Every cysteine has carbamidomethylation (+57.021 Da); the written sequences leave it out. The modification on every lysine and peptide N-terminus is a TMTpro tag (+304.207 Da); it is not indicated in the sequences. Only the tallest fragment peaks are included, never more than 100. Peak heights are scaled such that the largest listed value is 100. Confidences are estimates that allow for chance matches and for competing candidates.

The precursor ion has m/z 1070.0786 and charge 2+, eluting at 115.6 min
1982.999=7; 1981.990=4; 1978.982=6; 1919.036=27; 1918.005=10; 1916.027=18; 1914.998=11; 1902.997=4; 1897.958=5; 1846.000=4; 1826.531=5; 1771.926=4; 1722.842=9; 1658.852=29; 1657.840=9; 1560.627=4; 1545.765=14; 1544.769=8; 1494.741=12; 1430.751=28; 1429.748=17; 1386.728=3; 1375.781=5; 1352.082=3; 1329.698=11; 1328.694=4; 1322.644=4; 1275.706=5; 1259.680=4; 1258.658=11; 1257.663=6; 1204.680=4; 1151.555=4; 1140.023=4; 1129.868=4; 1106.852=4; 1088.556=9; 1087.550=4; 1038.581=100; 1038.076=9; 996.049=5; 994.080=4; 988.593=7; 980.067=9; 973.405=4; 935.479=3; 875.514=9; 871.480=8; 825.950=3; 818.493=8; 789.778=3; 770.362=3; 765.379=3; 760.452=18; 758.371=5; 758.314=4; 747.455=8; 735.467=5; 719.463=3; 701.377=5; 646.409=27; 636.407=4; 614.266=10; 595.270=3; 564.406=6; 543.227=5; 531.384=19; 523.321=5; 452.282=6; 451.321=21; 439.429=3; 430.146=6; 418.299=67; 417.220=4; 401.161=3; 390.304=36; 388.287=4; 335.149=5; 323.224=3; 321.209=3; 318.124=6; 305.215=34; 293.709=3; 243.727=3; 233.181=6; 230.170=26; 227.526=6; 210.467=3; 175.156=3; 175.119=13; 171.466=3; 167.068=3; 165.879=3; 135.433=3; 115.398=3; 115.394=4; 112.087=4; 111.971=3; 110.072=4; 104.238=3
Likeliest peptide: IIDTAGLSEAVGLLM(ox)CR
Confidence: confident
Other possibilities: none close
Error: +1.2 ppm; Matched intensity: 40%; Bond coverage: 13 of 16; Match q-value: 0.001
Marked peaks:
* 175.119 = y(1)
* 335.149 = y(2)
* 595.270 = y(4)
* 765.379 = y(6)
* 935.479 = y(8)
* 1151.555 = y(10)
* 418.299 = b(1)
* 531.384 = b(2)
* 646.409 = b(3)
* 747.455 = b(4)
* 818.493 = b(5)
* 875.514 = b(6)
* 988.593 = b(7)
* 1204.680 = b(9)
* 1275.706 = b(10)
* 318.124 = y(2)-17
* 701.377 = y(6)-64
* 871.480 = y(8)-64
* 1087.550 = y(10)-64
* 1257.663 = y(12)-64
* 1328.694 = y(13)-64
* 1429.748 = y(14)-64
* 1544.769 = y(15)-64
* 390.304 = a(1)
* 719.463 = a(4)
* 1038.076 = precursor-64^2
* 112.087 = imm(R-17)
* 305.215 = tag ion
* 1430.751 = y(14)-64+i
* 1545.765 = y(15)-64+i

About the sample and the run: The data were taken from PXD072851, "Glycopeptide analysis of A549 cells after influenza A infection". enzyme=trypsin. Acquired with HCD fragmentation.